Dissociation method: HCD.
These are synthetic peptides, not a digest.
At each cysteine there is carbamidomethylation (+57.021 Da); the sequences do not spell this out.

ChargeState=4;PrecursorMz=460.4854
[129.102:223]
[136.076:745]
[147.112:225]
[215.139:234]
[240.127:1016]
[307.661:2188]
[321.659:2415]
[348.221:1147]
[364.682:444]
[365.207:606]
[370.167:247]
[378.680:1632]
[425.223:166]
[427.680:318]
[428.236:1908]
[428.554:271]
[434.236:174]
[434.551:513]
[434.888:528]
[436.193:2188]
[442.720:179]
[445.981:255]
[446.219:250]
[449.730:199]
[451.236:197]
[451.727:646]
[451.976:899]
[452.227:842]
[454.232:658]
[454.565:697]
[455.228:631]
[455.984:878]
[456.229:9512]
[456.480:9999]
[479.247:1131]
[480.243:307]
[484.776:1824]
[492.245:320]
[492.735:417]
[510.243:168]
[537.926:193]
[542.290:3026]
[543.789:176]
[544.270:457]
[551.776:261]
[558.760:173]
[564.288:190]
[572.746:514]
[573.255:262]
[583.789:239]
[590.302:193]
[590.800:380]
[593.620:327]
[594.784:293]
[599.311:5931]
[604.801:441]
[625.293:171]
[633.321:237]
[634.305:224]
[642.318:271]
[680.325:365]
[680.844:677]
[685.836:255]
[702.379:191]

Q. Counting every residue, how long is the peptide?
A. 15 residues in total.

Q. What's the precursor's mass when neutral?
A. That works out to 1837.912 Da: (m/z − 1.00728) × 4.

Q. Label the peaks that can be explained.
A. [(348.221, "y6++"), (428.236, "y7++ +C"), (484.776, "y8++ +L"), (542.290, "y9++ +D"), (599.311, "y10++ +N"), (680.844, "y11++ +Y"), (454.232, "y11+++"), (492.245, "y12+++ +N"), (365.207, "b3+ +ARH"), (479.247, "b4+ +N"), (240.127, "b4++"), (321.659, "b5++ +Y"), (378.680, "b6++ +N"), (436.193, "b7++ +D"), (492.735, "b8++ +L"), (572.746, "b9++ +C"), (590.302, "y10-H2O++"), (590.800, "y10-NH3++"), (370.167, "b6-NH3++"), (427.680, "b7-NH3++"), (455.984, "p-H2O++++"), (456.229, "p-NH3++++"), (136.076, "immonium Y"), (454.565, "y11+++ iso1"), (456.480, "p-NH3++++ iso1")]

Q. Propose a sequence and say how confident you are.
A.
1. ARHNYNDLCPPIGRR: 0.99

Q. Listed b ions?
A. b3, b4, b5, b6, b7, b8 and b9.

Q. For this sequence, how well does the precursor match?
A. theoretical_mz=460.4852; error=+0.4 ppm.